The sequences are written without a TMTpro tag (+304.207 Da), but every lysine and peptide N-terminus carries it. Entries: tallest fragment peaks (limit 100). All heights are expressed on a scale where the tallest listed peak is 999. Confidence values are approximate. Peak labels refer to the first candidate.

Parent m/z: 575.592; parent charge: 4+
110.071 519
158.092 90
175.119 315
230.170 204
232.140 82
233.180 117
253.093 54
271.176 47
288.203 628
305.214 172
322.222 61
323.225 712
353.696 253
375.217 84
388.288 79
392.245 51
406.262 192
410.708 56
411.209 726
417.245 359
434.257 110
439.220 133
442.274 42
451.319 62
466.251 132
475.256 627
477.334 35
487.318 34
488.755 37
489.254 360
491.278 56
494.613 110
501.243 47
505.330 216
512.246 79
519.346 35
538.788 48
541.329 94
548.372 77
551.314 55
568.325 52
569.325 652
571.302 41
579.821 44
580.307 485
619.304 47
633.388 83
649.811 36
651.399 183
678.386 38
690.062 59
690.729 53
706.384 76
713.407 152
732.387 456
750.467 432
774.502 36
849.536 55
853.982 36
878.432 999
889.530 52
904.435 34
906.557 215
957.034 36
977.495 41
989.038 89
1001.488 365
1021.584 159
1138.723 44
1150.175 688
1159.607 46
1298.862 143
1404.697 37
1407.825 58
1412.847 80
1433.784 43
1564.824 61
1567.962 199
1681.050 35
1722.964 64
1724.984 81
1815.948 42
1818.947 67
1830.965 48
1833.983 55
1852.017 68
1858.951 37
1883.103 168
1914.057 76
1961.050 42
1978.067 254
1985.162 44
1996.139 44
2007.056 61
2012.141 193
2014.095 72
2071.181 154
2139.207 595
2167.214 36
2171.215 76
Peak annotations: 175.119 = y1 +R; 288.203 = y2 +L; 417.245 = y3 +E; 619.304 = y5 +SD; 732.387 = y6 +L; 904.435 = y8 +GD; 1001.488 = y9 +P; 501.243 = y9(2+); 1433.784 = y10 +K; 434.257 = b1 +E; 1298.862 = b3 +KK; 1567.962 = b6 +PGD; 1681.050 = b7 +L; 1883.103 = b9 +SD; 2012.141 = b10 +E; 158.092 = y1-NH3; 271.176 = y2-NH3; 849.536 = b2-NH3; 406.262 = a1; 1150.175 = prec(2+); 305.214 = whole tag
Ranked matches: {"EKKPGDLSDELR": "99%"}
Modifications: only the fixed ones
Elemental formula: C82[13C]21H174N20[15N]6O31
Theoretical neutral mass: 2298.3365 Da
Intensity explained: 28%
Protein match: Splicing factor 3B subunit 2 (Sf3b2, Q3UJB0)
Protein positions: 586-597
Measured neutral mass: 2298.339 Da

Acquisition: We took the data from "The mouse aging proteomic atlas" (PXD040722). Sample origin: Mus musculus. Cleavage enzyme: trypsin. Acquisition instrument: Orbitrap Fusion Lumos.